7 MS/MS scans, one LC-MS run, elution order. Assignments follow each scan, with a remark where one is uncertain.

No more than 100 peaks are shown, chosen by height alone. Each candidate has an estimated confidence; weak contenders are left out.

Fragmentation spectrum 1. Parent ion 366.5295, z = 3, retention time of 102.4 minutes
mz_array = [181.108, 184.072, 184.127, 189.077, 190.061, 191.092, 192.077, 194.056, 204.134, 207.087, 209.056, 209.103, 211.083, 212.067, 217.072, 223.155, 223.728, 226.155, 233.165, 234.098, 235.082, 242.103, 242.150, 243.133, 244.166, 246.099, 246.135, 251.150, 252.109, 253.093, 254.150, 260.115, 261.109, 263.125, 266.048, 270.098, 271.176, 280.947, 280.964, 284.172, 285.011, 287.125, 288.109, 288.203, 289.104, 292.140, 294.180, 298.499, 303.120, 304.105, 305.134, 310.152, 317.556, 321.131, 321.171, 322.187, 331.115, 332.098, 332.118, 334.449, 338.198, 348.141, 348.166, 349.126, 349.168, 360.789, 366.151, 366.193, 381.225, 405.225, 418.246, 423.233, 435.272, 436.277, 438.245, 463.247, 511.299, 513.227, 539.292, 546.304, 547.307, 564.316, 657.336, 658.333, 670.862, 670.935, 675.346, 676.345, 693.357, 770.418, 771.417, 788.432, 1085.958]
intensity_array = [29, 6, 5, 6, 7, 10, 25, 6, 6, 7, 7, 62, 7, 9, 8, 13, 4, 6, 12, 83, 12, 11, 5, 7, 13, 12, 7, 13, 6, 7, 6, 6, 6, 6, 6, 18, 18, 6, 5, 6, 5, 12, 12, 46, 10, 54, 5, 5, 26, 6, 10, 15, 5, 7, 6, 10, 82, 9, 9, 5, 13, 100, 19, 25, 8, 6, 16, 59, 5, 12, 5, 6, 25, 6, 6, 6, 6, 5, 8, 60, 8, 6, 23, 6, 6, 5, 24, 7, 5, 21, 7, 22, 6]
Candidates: {"TAHLE[Dehydrated]EFLR": "55%", "TAHLEE[Dehydrated]FLR": "35%"}
Source protein: Translation initiation factor IF-3 (infC, Q8KAM9)
Explained peaks for the leading candidate: 288.20 y2 +LR | 435.27 y3 +F | 564.32 y4 +E | 675.35 y5 +E[Dehydrated] | 788.43 y6 +L | 463.25 y7 2+ +H | 310.15 b3 +TAH | 423.23 b4 +L | 271.18 y2-NH3 | 418.25 y3-NH3 | 546.30 y4-H2O | 657.34 y5-H2O | 770.42 y6-H2O | 292.14 b3-H2O | 405.23 b4-H2O | 322.19 internal AHL | 436.28 y3 isotope | 547.31 y4-H2O isotope | 676.35 y5 isotope | 771.42 y6-H2O isotope

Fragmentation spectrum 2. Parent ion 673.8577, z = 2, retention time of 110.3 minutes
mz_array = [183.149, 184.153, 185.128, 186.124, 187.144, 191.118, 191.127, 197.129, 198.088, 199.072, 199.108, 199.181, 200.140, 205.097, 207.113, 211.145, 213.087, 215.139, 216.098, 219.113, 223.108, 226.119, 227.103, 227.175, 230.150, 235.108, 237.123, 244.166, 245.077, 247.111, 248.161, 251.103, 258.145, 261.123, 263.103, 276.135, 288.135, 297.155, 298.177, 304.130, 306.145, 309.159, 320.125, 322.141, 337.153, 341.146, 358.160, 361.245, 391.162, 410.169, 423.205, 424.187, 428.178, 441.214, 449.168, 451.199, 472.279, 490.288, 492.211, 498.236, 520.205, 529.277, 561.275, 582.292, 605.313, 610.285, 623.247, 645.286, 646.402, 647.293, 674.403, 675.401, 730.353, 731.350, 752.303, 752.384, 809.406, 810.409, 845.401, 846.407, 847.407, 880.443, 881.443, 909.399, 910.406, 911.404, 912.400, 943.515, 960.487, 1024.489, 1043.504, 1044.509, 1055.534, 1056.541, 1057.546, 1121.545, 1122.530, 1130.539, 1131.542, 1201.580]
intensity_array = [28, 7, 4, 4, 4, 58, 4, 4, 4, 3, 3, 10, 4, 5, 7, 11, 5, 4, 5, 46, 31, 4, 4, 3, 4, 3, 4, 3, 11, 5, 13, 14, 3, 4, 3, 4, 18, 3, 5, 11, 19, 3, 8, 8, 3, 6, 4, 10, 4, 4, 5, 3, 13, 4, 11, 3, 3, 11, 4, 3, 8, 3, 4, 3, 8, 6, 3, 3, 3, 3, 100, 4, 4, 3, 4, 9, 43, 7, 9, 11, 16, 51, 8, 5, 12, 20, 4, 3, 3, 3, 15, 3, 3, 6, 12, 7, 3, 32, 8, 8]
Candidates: {"ILPISIEEEM[Oxidation]R isolated at M+1": "35%"}
Explained peaks: 451.20 y3 +EM[Oxidation]R | 909.40 y7 | 227.18 b2 +IL | 645.29 y5-CH4SO | 845.40 y7-CH4SO | 1055.53 y9-CH4SO | 199.18 a2 | 846.41 y7-CH4SO isotope | 910.41 y7 isotope | 1056.54 y9-CH4SO isotope

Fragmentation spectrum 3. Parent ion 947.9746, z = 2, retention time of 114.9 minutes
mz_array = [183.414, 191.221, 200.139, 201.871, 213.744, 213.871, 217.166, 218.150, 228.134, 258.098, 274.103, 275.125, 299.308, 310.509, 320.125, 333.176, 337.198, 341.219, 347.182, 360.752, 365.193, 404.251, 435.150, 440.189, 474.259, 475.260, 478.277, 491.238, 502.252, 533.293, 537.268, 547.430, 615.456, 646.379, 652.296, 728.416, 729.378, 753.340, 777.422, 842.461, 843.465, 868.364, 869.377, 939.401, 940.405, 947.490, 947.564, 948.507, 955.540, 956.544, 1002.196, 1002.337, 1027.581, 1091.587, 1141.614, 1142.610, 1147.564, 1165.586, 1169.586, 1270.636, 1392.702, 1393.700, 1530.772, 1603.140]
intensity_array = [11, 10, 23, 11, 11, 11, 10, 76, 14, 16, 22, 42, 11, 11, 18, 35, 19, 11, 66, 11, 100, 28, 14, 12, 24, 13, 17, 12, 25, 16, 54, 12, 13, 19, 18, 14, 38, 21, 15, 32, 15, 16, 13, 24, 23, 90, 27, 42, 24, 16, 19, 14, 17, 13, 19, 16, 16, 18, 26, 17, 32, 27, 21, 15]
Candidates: {"NLHHGGIIIADTDGFDAK isolated at M+1": "99%"}
Formula: C83H128N24O27; Matched intensity: 61%; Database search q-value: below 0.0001; Source protein: Alpha oxoglutarate ferredoxin oxidoreductase, alpha subunit (CT0163, Q8KG07)
Explained peaks: 218.15 y2 +AK | 333.18 y3 +D | 537.27 y5 +GF | 652.30 y6 +D | 753.34 y7 +T | 868.36 y8 +D | 939.40 y9 +A | 1392.70 y14 | 228.13 b2 +NL | 365.19 b3 +H | 502.25 b4 +H | 729.38 b7 +GGI | 842.46 b8 +I | 955.54 b9 +I | 478.28 b9 2+ | 1141.61 b11 +AD | 1147.56 y11-H2O | 347.18 b3-H2O | 200.14 a2 | 337.20 a3 | 474.26 a4 | 274.10 internal TDG | 275.13 internal HH | 320.13 internal DGF | 341.22 internal GGII | 435.15 internal DGFD | 475.26 a4 isotope | 843.47 b8 isotope | 940.41 y9 isotope | 956.54 b9 isotope | 1142.61 b11 isotope | 1393.70 y14 isotope

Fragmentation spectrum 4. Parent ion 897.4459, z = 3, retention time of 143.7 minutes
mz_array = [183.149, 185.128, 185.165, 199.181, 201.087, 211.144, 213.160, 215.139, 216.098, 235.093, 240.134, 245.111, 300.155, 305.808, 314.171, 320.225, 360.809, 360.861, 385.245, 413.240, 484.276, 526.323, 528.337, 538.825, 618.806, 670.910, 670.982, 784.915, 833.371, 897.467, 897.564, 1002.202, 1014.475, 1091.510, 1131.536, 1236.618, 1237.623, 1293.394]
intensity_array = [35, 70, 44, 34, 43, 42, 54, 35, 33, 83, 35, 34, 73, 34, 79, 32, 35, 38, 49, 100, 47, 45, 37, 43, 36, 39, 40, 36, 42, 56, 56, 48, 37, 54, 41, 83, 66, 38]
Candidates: {"IAEVLVATAAEAETTEKEPLMEQSE isolated at M+1": "90%"}
Formula: C114H189N27O45S; Matched intensity: 30%; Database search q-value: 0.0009; Source protein: Protein BatD (CT0061, Q8KGA7)
Explained peaks: 235.09 y2 +SE | 833.37 y7 | 185.13 b2 +IA | 314.17 b3 +E | 413.24 b4 +V | 526.32 b5 +L | 385.25 a4 | 300.16 internal AEV

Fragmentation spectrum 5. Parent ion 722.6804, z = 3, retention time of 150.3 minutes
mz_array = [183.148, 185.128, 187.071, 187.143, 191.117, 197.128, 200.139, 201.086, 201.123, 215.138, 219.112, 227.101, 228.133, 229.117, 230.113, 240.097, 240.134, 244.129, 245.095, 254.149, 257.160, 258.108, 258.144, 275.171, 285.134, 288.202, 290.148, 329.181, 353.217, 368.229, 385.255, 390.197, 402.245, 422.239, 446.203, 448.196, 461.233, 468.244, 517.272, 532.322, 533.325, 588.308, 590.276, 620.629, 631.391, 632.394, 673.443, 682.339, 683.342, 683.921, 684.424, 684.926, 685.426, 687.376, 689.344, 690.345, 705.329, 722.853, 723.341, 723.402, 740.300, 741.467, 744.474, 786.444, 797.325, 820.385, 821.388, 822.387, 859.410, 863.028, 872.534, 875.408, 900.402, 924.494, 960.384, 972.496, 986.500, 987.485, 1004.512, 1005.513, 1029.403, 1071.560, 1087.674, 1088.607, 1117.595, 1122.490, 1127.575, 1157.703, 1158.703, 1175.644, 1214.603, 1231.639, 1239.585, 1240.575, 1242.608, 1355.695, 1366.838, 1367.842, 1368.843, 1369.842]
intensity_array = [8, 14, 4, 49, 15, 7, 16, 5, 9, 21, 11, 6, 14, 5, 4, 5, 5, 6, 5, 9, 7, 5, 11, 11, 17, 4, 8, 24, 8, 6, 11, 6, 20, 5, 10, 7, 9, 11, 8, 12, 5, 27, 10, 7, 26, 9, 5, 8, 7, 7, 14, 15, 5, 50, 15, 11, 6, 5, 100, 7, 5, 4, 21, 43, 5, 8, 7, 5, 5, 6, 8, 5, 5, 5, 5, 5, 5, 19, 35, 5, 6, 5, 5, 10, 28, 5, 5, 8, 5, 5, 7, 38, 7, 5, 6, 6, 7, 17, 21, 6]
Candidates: {"AFASTPGVVDVDWMVEADQK isolated at M+1": "90%"}
Formula: C96H145N23O32S; Matched intensity: 11%; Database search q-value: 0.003; Source protein: AcrB/AcrD/AcrF family protein (CT2047, Q8KAV4)
Explained peaks: 275.17 y2 +QK | 390.20 y3 +D | 461.23 y4 +A | 590.28 y5 +E | 689.34 y6 +V | 820.39 y7 +M | 219.11 b2 +AF | 290.15 b3 +A | 257.16 y2-H2O | 258.14 y2-NH3 | 191.12 a2 | 690.35 y6 isotope | 821.39 y7 isotope | 822.39 y7 2nd isotope

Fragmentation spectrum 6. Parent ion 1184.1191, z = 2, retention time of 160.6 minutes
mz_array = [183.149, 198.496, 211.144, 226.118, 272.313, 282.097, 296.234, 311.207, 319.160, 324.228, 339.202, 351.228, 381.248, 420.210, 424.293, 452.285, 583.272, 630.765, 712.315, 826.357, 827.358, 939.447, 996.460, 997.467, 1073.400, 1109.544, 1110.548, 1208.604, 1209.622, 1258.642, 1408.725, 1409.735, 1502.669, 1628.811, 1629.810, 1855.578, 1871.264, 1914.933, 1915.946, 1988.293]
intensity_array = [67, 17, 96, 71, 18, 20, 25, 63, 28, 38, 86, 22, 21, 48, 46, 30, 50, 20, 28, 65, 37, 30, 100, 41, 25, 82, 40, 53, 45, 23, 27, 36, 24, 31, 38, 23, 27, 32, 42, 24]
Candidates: {"GAPLIGASAGYTVVLGINEYTGDK isolated at M+1": "99%"}
Formula: C106H168N26O35; Matched intensity: 81%; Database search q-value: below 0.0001; Source protein: Methylthioribose-1-phosphate isomerase (mtnA, Q8KBH1)
Explained peaks: 319.16 y3 +GDK | 420.21 y4 +T | 583.27 y5 +Y | 712.32 y6 +E | 826.36 y7 +N | 939.45 y8 +I | 996.46 y9 +G | 1109.54 y10 +L | 1208.60 y11 +V | 1408.73 y13 +TV | 1628.81 y15 +GY | 1914.93 y19 | 226.12 b3 +GAP | 339.20 b4 +L | 452.29 b5 +I | 311.21 a4 | 424.29 a5 | 183.15 internal PL-CO | 211.14 internal PL | 324.23 internal PLI | 381.25 internal PLIG | 827.36 y7 isotope | 997.47 y9 isotope | 1110.55 y10 isotope | 1409.74 y13 isotope | 1629.81 y15 isotope | 1915.95 y19 isotope

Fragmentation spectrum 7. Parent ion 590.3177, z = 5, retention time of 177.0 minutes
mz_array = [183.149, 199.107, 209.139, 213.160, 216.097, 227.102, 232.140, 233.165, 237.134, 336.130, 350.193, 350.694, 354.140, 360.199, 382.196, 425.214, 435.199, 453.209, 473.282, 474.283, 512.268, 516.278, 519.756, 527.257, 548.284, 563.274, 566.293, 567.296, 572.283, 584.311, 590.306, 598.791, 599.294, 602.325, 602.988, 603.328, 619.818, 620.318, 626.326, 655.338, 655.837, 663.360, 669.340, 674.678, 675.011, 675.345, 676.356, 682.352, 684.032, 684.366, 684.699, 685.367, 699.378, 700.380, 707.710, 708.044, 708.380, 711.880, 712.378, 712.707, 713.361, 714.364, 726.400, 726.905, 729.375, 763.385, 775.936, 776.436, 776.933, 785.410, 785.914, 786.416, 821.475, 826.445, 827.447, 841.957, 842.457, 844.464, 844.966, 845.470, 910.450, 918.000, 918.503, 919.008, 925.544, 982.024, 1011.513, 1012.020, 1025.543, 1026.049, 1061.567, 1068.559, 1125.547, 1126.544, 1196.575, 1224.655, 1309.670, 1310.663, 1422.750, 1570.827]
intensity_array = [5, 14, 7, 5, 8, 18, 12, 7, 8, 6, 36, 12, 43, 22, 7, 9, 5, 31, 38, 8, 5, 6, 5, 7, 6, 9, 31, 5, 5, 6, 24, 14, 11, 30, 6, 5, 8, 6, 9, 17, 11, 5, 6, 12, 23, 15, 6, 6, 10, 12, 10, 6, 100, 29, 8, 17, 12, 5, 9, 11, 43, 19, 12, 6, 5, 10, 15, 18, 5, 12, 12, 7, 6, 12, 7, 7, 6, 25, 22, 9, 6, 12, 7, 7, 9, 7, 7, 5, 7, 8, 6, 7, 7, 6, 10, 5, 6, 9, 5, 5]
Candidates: {"TDHVLFIASGAFHVARPSDLIPELQGR isolated at M+1": "99%"}
Formula: C133H208N38O38; Matched intensity: 75%; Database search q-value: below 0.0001; Source protein: ATP-dependent protease ATPase subunit HslU (hslU, Q8KD63)
Explained peaks: 232.14 y2 +GR | 360.20 y3 +Q | 473.28 y4 +L | 602.33 y5 +E | 699.38 y6 +P | 350.19 y6 2+ | 925.54 y8 +LI | 1224.66 y11 +PSD | 726.40 y13 2+ +AR | 775.94 y14 2+ +V | 844.46 y15 2+ +H | 918.00 y16 2+ +F | 982.02 y18 2+ +GA | 1025.54 y19 2+ +S | 684.03 y19 3+ | 707.71 y20 3+ +A | 354.14 b3 +TDH | 453.21 b4 +V | 566.29 b5 +L | 713.36 b6 +F | 826.45 b7 +I | 1011.51 b19 2+ | 674.68 b19 3+ | 712.38 b20 3+ +L | 584.31 y5-H2O | 682.35 y6-NH3 | 336.13 b3-H2O | 435.20 b4-H2O | 548.28 b5-H2O | 512.27 b10-H2O 2+ | 425.21 a4 | 685.37 a6 | 199.11 internal PE-CO | 209.14 internal HV-CO | 213.16 internal VL | 216.10 internal ASG | 227.10 internal PE | 237.13 internal HV | 350.69 y6 2+ isotope | 474.28 y4 isotope | 567.30 b5 isotope | 603.33 y5 isotope | 675.01 b19 3+ isotope | 675.35 b19 3+ 2nd isotope | 684.37 y19 3+ isotope | 684.70 y19 3+ 2nd isotope | 700.38 y6 isotope | 708.04 y20 3+ isotope | 708.38 y20 3+ 2nd isotope | 712.71 b20 3+ isotope | 714.36 b6 isotope | 726.91 y13 2+ isotope | 776.44 y14 2+ isotope | 776.93 y14 2+ 2nd isotope | 827.45 b7 isotope | 844.97 y15 2+ isotope | 845.47 y15 2+ 2nd isotope | 918.50 y16 2+ isotope | 919.01 y16 2+ 2nd isotope | 1012.02 b19 2+ isotope | 1026.05 y19 2+ isotope

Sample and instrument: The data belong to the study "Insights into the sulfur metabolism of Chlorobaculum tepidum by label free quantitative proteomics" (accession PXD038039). The origin of the sample is Chlorobaculum tepidum TLS. Experimental condition: material: whole cell lysate; time: 20 hours post incubation. Digestion of the proteins employed trypsin. Peptide fragmentation: HCD.